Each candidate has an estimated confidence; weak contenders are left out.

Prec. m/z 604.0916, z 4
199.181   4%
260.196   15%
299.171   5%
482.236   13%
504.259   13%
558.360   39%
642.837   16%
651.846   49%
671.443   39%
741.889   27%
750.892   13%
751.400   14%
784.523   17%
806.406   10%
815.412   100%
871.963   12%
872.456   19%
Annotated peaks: 260.196 y2, 558.360 y5, 671.443 y6, 784.523 y7, 504.259 b4, 651.846 b11 2+, 750.892 b13 2+, 815.412 b14 2+, 871.963 b15 2+, 642.837 b11-H2O 2+, 741.889 b13-H2O 2+, 806.406 b14-H2O 2+, 299.171 int. LNA, 751.400 b13 2+ 13C
Candidate: ERFAIEADRLTPTELLNALLK
Conf.: 90%
PTMs: none
Molecular formula: C108H181N29O33
Precursor error: -0.2 ppm
Bond coverage: 7 of 20
Source protein: NAD-specific glutamate dehydrogenase (gdhB, Q88L55)
Organism: Pseudomonas putida
Measured neutral mass: 2412.337 Da

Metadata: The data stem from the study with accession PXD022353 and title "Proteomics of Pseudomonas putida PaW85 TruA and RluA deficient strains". The origin of the sample is Pseudomonas putida KT2440. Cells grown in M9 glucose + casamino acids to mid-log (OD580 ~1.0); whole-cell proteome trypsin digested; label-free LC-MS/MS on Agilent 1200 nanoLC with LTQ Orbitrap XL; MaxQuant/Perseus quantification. Digestion was done with trypsin. The peptides were measured on LTQ Orbitrap XL.